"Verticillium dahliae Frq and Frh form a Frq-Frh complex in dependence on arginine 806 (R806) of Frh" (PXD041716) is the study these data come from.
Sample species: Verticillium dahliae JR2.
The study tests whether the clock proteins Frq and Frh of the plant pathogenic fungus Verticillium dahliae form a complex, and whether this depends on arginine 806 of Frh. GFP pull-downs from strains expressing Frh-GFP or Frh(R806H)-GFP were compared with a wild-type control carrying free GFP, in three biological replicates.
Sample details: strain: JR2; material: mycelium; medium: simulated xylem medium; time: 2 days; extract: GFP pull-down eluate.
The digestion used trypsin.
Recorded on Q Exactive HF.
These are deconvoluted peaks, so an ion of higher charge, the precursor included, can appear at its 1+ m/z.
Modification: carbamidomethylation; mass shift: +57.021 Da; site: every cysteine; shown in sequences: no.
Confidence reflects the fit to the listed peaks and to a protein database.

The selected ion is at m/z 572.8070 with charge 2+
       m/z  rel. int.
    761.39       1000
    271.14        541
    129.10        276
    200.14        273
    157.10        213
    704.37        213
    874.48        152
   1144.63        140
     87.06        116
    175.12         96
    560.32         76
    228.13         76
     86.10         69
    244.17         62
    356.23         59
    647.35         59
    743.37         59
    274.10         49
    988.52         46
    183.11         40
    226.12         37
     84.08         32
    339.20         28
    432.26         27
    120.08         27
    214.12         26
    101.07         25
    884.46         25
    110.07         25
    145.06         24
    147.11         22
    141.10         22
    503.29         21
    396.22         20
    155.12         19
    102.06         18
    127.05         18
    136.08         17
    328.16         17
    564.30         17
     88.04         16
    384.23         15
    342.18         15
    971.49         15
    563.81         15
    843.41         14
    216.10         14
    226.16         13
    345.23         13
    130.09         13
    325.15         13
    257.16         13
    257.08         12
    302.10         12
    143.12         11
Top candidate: GVNIGGSGASAVR
Confidence: 0.99
Molecular formula: C46H81N17O17 | Calculated monoisotopic mass: 1143.5996 Da | Mass error: -0.2 ppm | Intensity explained: 81% | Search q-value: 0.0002
Labelled peaks: y1 175.12; y3 345.23; y4 432.26; y5 503.29; y6 560.32; y7 647.35; y8 704.37; y9 761.39; y10 874.48; y11 988.52; b2 157.10; b3 271.14; b4 384.23; y2-NH3 257.16; y11-NH3 971.49; a2 129.10; a4 356.23; p-NH3^2+ 564.30; GS-H2O internal 127.05; GS internal 145.06; NI-CO internal 200.14; VN internal 214.12; SGA internal 216.10; NI internal 228.13; NIGG internal 342.18; Imm-L/I 86.10; Imm-N 87.06